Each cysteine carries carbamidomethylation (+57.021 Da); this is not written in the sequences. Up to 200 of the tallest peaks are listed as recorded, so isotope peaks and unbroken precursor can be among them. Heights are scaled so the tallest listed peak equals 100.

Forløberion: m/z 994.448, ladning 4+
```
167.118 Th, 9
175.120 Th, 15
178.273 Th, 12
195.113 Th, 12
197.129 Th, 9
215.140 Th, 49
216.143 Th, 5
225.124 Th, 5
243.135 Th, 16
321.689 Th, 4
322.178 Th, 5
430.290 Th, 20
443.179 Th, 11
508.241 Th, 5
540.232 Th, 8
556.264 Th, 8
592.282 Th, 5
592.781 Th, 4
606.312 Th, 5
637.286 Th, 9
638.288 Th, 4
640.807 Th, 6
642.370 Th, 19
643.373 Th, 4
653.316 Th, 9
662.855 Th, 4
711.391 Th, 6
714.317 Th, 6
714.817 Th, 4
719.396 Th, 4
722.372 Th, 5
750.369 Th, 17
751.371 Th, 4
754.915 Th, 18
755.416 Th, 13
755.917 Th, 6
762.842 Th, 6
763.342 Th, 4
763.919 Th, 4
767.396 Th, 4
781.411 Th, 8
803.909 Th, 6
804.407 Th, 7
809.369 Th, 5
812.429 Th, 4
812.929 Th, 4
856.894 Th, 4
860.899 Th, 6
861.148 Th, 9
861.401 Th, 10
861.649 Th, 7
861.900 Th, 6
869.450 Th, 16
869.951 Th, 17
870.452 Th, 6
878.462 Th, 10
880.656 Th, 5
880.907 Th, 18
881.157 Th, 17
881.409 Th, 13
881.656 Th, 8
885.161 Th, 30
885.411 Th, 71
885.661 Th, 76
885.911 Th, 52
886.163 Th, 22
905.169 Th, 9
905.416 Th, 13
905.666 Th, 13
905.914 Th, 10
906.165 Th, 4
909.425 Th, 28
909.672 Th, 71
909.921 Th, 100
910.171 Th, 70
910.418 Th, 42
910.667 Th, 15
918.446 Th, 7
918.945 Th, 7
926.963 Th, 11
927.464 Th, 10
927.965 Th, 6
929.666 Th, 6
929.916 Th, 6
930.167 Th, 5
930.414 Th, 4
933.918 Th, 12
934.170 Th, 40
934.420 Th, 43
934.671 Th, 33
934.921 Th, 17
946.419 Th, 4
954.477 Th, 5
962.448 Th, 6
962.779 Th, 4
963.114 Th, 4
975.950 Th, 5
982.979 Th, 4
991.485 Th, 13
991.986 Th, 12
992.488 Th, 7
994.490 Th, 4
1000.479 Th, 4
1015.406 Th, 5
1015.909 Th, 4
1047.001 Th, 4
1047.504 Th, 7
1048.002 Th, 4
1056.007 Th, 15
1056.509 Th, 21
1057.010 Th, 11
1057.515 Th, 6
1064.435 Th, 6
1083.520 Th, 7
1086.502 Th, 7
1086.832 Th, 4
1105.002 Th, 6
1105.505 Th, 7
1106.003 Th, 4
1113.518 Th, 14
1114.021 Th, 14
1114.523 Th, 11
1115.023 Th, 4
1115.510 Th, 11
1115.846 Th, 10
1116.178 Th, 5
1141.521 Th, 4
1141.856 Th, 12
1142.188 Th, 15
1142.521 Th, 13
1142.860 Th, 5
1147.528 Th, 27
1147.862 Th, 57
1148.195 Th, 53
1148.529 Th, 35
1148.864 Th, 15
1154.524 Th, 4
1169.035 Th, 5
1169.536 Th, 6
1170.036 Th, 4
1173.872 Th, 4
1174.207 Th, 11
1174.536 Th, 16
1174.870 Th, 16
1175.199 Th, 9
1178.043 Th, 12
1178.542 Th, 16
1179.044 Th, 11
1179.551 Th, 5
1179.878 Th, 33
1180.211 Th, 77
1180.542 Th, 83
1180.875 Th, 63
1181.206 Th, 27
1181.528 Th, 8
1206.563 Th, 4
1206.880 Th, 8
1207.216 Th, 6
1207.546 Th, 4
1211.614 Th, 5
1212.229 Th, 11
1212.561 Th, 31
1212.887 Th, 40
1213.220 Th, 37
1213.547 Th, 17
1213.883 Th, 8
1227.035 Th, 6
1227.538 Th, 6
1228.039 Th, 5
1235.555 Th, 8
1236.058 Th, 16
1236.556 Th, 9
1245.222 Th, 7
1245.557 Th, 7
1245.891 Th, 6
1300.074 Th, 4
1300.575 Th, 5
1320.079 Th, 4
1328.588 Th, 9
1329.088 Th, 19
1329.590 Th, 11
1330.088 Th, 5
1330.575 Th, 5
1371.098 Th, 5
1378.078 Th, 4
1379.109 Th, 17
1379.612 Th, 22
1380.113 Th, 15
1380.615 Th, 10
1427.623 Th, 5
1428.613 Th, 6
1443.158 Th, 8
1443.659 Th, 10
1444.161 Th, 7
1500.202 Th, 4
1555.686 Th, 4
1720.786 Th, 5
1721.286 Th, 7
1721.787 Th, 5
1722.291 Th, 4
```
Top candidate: ELPPPSEEIKTGEDEDEEDNDALLKENES[Phospho]PDVRR - 99%
Mods: phosphorylation on S29; Formula: C161H257N44O71P; Theoretical neutral mass: 3973.7590 Da; Measured neutral mass: 3973.763 Da
Fragment ions:
175.120,y1
430.290,y3
642.370,y5
321.689,y5^2+
809.369,y6
803.909,y13^2+
918.446,y15^2+
975.950,y16^2+
1105.002,y18^2+
1227.035,y20^2+
933.918,y32^4+
243.135,b2
750.369,b7
711.391,y6-98
954.477,y8-98
1083.520,y9-98
1211.614,y10-98
606.312,y10-98^2+
662.855,y11-98^2+
719.396,y12-98^2+
754.915,y13-98^2+
812.429,y14-98^2+
869.450,y15-98^2+
909.425,y15-18^2+
909.921,y15-17^2+
926.963,y16-98^2+
991.485,y17-98^2+
1056.007,y18-98^2+
1113.518,y19-98^2+
1178.043,y20-98^2+
1235.555,y21-98^2+
1300.074,y22-98^2+
1328.588,y23-98^2+
1379.109,y24-98^2+
1443.158,y25-98^2+
1720.786,y30-98^2+
225.124,b2-18
322.178,b3-18
215.140,a2
722.372,a7
167.118,PP-28 internal
195.113,PP internal
443.179,PSEE internal
508.241,PPPSE internal
540.232,PPSEE internal
556.264,PSEEI internal
637.286,PPPSEE internal
653.316,PPSEEI internal
216.143,a2 M+1
638.288,PPPSEE internal M+1
643.373,y5 M+1
751.371,b7 M+1
755.416,y13-98^2+ M+1
755.917,y13-98^2+ M+2
804.407,y13^2+ M+1
812.929,y14-98^2+ M+1
869.951,y15-98^2+ M+1
870.452,y15-98^2+ M+2
910.418,y15-17^2+ M+1
918.945,y15^2+ M+1
927.464,y16-98^2+ M+1
927.965,y16-98^2+ M+2
934.170,y32^4+ M+1
934.420,y32^4+ M+2
934.671,y32^4+ M+3
991.986,y17-98^2+ M+1
992.488,y17-98^2+ M+2
1056.509,y18-98^2+ M+1
1057.010,y18-98^2+ M+2
1057.515,y18-98^2+ M+3
1105.505,y18^2+ M+1
1106.003,y18^2+ M+2
1114.021,y19-98^2+ M+1
1114.523,y19-98^2+ M+2
1115.023,y19-98^2+ M+3
1178.542,y20-98^2+ M+1
1179.044,y20-98^2+ M+2
1179.551,y20-98^2+ M+3
1227.538,y20^2+ M+1
1228.039,y20^2+ M+2
1236.058,y21-98^2+ M+1
1236.556,y21-98^2+ M+2
1300.575,y22-98^2+ M+1
1329.088,y23-98^2+ M+1
1329.590,y23-98^2+ M+2
1330.088,y23-98^2+ M+3
1379.612,y24-98^2+ M+1
1380.113,y24-98^2+ M+2
1380.615,y24-98^2+ M+3
1443.659,y25-98^2+ M+1
1444.161,y25-98^2+ M+2
1721.286,y30-98^2+ M+1
1721.787,y30-98^2+ M+2
1722.291,y30-98^2+ M+3

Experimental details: Species listed for the study: Saccharomyces cerevisiae and Homo sapiens. Sample details: extract: phosphopeptides (Fe(III)-IMAC enrichment). The measurements were made on Orbitrap Fusion Lumos.